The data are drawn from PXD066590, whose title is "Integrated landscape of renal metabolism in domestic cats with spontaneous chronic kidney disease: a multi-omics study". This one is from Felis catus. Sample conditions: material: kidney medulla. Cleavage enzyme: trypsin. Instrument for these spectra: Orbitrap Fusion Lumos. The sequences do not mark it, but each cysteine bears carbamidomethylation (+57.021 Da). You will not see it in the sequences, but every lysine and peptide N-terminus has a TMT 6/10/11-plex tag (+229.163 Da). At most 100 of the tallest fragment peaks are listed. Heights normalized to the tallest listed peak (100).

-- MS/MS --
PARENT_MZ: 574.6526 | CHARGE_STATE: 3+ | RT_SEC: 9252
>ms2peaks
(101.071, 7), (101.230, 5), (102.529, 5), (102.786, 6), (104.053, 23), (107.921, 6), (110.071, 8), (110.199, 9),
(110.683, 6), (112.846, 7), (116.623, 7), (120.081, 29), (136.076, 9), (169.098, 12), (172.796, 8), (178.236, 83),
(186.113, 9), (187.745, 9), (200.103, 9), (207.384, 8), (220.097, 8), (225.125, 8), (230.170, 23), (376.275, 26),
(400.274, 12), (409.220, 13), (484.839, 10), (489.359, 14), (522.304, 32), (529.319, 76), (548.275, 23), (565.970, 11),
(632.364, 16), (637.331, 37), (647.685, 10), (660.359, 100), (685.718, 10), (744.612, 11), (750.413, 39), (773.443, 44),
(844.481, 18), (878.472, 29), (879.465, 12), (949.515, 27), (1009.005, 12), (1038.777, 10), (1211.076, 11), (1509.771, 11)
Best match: AVEMLAQLDLFSR
Posterior probability: 0.99
Could also be: none in contention
Mods: only the fixed ones
Molecular formula: C74[13C]4H129N18[15N]O22S
Calculated monoisotopic mass: 1720.9385 Da
Precursor error: -1.5 ppm
Bond coverage: 9 of 12
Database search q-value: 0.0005
Observed mass: 1720.936 Da
Order taken from the database: A1-V2, F11-R13
Explained peaks:
  101.071 immonium Q
  104.053 immonium M
  120.081 immonium F
  200.103 internal AQ
  230.170 intact tag
  400.274 b2
  409.220 y3
  522.304 y4
  529.319 b3
  632.364 a4
  637.331 y5
  660.359 b4
  750.413 y6
  773.443 b5
  844.481 b6
  878.472 y7
  949.515 y8